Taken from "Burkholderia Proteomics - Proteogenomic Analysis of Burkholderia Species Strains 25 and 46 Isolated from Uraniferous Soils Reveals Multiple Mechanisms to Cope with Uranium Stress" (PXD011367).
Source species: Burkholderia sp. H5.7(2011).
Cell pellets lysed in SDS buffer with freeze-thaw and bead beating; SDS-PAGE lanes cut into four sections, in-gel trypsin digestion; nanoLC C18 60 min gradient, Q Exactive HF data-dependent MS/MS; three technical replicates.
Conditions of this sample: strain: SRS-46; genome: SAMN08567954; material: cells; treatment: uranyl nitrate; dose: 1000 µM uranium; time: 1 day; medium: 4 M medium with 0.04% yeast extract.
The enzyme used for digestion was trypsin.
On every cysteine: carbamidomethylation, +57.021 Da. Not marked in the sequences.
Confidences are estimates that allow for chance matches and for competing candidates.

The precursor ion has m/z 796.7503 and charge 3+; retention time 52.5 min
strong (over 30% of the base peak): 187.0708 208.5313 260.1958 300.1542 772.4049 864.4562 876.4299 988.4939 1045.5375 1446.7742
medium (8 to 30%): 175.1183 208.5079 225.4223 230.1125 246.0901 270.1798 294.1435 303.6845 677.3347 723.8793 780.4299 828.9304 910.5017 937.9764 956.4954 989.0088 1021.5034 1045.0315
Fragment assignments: b2 at 187.0708, y2 at 260.1958, b3 at 300.1542, y14++ at 772.4049, y15++ at 828.9304, y16++ at 864.4562, y17++ at 937.9764, y18-CH4SO++ at 956.4954, y18++ at 988.4939, y19++ at 1045.0315, y19++ 13C at 1045.5375
Putative IDs:
  DALLTM(+15.99)AIANEEKVENAALDLK, very likely
Modified residues: oxidation on M6; Theoretical neutral mass: 2387.2254 Da; Error: +1.5 ppm; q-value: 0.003; Residues whose order the peaks leave open: D1-A2, A9-D20, L21-K22